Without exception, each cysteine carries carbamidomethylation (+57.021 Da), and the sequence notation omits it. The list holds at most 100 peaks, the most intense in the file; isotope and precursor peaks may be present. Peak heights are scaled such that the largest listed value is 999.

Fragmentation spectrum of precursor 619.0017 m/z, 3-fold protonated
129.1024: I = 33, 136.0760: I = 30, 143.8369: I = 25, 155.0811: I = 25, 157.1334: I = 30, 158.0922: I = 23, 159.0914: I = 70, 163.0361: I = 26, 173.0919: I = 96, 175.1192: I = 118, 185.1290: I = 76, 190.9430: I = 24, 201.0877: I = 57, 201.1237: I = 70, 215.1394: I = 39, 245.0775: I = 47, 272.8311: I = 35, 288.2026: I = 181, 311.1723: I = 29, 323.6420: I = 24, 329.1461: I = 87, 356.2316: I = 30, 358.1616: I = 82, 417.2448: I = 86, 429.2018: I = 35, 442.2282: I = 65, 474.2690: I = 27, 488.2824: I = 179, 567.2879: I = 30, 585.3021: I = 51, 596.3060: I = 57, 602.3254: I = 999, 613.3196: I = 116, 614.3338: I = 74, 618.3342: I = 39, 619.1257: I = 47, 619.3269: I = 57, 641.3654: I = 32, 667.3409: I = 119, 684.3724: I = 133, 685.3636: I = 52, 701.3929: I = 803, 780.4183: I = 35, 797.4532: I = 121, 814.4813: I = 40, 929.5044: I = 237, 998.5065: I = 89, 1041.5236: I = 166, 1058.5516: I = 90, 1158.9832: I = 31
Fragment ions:
mz,ion
157.1334,int AL-CO
158.0922,y1-NH3
173.0919,a2
175.1192,y1
185.1290,int AL
201.0877,b2
245.0775,int ED
288.2026,y2
329.1461,b3
356.2316,int LK[+43.0058]A
358.1616,int LED
417.2448,y3
442.2282,b4
488.2824,y4
585.3021,y5-NH3
596.3060,b5-NH3
602.3254,y5
667.3409,b6-NH3
684.3724,b6
701.3929,y6
780.4183,b7-NH3
797.4532,b7
814.4813,y7
929.5044,y8
1041.5236,b9
1058.5516,y9
Suggested sequence: AEQLK[+43.0058]ALEDIVNAEIR
How sure: fairly confident, 90%
Alternatives: none
Formula: C79H135N23O28 | Monoisotopic mass: 1853.9847 Da | Mass error: -0.8 ppm | Bonds covered: 13 of 15 | Protein's organism: Pseudomonas aeruginosa | Measured neutral mass: 1853.983 Da

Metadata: Taxonomy: Pseudomonas aeruginosa BWHPSA046. Conditions of this sample: strain: PAO1; material: total cell lysate; extract: streptavidin enrichment of desthiobiotin-clicked proteins. Digestion protease: trypsin. These spectra were measured on Q Exactive Plus. Fragment peaks have been charge-reduced to 1+ wherever their charge could be determined.